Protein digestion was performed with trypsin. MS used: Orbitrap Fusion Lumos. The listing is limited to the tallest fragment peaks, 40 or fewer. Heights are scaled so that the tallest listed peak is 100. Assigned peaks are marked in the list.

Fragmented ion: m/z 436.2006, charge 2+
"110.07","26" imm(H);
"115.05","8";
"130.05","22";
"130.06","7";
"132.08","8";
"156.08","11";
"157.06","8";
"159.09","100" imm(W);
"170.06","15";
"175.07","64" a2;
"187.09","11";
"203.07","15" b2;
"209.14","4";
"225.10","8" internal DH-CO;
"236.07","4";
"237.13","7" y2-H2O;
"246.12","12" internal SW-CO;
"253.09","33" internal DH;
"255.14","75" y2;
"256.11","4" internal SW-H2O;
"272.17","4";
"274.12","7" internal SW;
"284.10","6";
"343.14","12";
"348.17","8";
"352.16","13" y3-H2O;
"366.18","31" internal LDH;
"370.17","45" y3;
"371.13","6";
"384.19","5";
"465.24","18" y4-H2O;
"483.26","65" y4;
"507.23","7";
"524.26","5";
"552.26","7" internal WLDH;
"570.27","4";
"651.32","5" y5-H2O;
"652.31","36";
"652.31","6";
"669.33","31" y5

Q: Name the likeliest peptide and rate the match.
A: {"DSWLDHV": "95%"}

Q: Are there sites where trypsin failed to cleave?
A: None present.

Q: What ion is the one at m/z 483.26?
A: At m/z 483.26: y4, corresponding to the last 4 residues (LDHV), charge 1+.